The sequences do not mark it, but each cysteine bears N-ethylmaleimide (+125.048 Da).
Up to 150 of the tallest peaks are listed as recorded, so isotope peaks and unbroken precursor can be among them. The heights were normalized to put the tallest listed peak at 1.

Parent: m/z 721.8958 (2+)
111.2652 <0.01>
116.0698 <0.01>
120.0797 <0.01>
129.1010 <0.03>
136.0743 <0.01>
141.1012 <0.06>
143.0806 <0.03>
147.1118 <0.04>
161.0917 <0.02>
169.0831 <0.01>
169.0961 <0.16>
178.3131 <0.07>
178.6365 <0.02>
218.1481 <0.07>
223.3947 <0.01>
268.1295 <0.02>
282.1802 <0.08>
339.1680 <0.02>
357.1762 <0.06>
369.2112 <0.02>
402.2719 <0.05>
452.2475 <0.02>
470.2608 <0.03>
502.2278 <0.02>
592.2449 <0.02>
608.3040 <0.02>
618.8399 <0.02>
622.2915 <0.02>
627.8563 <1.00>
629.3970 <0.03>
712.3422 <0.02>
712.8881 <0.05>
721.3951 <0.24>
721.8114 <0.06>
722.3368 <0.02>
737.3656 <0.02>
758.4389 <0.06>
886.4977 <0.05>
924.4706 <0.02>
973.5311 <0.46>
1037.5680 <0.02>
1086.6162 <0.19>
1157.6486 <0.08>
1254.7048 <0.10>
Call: STPAISQEQVALAK (0.99)
Elemental formula: C62H107N17O22 | Calculated mass: 1441.7777 Da | Precursor mass error: -0.4 ppm | Share of listed intensity explained: 79% | Cleavages seen: 10 of 13 | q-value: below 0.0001 | Precursor neutral mass: 1441.777 Da | Peptide ends: one end was not made by the enzyme
Ion assignments: y1-H2O+ (129.1010); int PA-CO (141.1012); y1+ (147.1118); a2+ (161.0917); int PA (169.0961); y2+ (218.1481); b3-H2O+ (268.1295); int PAI (282.1802); b4-H2O+ (339.1680); b4+ (357.1762); int PAIS (369.2112); y4+ (402.2719); b5-H2O+ (452.2475); b5+ (470.2608); y12++ (627.8563); y6+ (629.3970); p-H2O++ (712.8881); y7+ (758.4389); y8+ (886.4977); y9+ (973.5311); y10+ (1086.6162); y11+ (1157.6486); y12+ (1254.7048)

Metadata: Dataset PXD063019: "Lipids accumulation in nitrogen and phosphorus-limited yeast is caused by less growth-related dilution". Species listed for the study: Yarrowia lipolytica and Rhodotorula toruloides. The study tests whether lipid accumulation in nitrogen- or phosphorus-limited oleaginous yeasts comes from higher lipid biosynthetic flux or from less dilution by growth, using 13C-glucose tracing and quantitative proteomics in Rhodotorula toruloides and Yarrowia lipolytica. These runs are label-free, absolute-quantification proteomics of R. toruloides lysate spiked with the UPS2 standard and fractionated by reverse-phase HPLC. Sample conditions: strain: IFO0880; material: cells; method: label-free data-dependent acquisition, Orbitrap Fusion Lumos. Peptides were produced with trypsin as the protease. Acquired with HCD fragmentation.